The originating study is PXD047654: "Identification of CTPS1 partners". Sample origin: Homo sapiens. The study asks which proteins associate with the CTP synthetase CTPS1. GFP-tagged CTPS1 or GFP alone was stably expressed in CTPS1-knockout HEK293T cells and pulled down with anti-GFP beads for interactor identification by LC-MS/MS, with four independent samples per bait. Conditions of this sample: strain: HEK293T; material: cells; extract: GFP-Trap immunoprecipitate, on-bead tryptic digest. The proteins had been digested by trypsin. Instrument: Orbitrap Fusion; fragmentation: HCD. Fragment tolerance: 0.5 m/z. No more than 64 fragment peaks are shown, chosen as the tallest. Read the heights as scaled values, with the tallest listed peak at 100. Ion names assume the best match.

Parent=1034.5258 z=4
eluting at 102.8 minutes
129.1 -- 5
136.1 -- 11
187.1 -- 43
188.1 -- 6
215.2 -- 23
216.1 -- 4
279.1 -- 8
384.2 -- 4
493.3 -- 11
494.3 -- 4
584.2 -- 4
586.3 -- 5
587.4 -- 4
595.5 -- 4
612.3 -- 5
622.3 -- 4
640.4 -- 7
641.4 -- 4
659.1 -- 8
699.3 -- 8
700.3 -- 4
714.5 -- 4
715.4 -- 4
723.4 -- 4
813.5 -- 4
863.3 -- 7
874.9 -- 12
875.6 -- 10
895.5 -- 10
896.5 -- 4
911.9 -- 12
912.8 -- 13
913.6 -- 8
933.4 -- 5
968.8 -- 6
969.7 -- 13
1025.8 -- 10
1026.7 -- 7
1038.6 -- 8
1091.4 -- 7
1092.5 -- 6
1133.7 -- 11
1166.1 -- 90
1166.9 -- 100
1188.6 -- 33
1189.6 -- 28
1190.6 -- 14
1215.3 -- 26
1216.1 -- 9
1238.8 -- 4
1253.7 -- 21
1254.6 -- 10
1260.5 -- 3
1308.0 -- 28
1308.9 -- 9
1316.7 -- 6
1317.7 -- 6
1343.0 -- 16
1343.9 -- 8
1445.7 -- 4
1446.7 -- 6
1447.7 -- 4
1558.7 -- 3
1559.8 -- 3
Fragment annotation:
1091.4 → y8
1188.6 → y9
1316.7 → y10
1445.7 → y11
723.4 → y11(2+)
1558.7 → y12
895.5 → y22(3+)
1133.7 → y29(3+)
215.2 → b2
493.3 → b4
640.4 → b5
912.8 → b16(2+)
622.3 → b5-H2O
187.1 → a2
136.1 → Y immonium
494.3 → b4 isotope
1189.6 → y9 isotope
1317.7 → y10 isotope
1559.8 → y12 isotope
Best hit: TLYDFPGNDAEDLPFKKGEILVIIEKPEEQWWSAR as its M+1 isotope
Confidence in the match: 0.40
Other candidates: TLYDFPGNDAEDLPFKKGEILVIIEKPEEQ[Deamidated]WWSAR (0.25); something else (0.35)
The extra dalton could be deamidation or an isotope peak.